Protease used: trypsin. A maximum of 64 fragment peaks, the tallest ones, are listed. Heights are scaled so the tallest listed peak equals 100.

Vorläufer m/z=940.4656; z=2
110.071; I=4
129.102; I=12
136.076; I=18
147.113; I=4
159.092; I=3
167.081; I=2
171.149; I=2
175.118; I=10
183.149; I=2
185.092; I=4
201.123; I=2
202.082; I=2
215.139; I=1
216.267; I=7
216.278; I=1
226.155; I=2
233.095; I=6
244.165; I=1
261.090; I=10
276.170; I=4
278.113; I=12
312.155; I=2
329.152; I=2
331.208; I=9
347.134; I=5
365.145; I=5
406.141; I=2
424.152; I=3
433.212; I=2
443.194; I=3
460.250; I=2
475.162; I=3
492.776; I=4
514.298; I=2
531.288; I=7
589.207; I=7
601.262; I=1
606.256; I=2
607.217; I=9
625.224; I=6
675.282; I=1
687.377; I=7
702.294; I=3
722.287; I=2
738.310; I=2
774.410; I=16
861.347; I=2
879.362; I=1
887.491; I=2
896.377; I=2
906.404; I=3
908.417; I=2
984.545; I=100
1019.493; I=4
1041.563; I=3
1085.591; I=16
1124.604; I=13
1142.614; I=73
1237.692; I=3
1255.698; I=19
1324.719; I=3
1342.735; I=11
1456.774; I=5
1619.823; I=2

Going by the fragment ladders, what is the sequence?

The precursor at m/z 940.4656, charge 2+, has a neutral mass of 1878.917 Da.

y ions in order from the C-terminus, measured from water plus a proton (19.018):
y1 175.118: +156.100 = R
y(n) 331.208: +156.090 = tentatively R, or G + V, order unknown
y(n) 460.250: +129.042 = E
y(n) 531.288: +71.038 = A
y(n) 687.377: +156.089 = tentatively R, or G + V, order unknown
y(n) 774.410: +87.033 = S
y(n) 887.491: +113.081 = L/I
y(n) 984.545: +97.054 = P
y(n) 1085.591: +101.046 = T
y(n) 1142.614: +57.023 = G
y(n) 1255.698: +113.084 = L/I
y(n) 1342.735: +87.037 = S
y(n) 1456.774: +114.039 = N
y(n) 1619.823: +163.049 = Y
From the last y ion to the intact peptide (MH+): 260.10 = tentatively E + M, or L/I + M(+15.99), or P + Y, order unknown

b series, N-terminal residue first, counted from a proton (1.007):
b2 261.090: +260.083 = tentatively E + M, order unknown
b3 424.152: +163.062 = Y
b5 625.224: +201.072 = tentatively N + S, order unknown
b6 738.310: +113.086 = L/I
b8 896.377: +158.067 = tentatively A + S, or G + T, order unknown

Together the steps give (260.083 Da)YNSLGTPLS(156.089 Da)AE(156.090 Da)R, with each open stretch written as its mass. L is written for L/I.

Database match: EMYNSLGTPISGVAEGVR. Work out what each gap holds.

- EM: calculated 260.083, observed 260.083
- GV: calculated 156.090, observed 156.089
- GV: calculated 156.090, observed 156.090
Peptide mass: 1878.915 Da (calculated).

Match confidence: 99%
Peak identities:
136.076 immonium Y
175.118 y1
201.123 int SL
202.082 int NS
233.095 a2
261.090 b2
278.113 int YN
331.208 y3
347.134 int YNS-H2O
365.145 int YNS
406.141 b3-H2O
424.152 b3
460.250 y4
492.776 y10²⁺
531.288 y5
607.217 b5-H2O
625.224 b5
687.377 y7
738.310 b6
774.410 y8
887.491 y9
896.377 b8
984.545 y10
1085.591 y11
1124.604 y12-H2O
1142.614 y12
1237.692 y13-H2O
1255.698 y13
1324.719 y14-H2O
1342.735 y14
1456.774 y15
1619.823 y16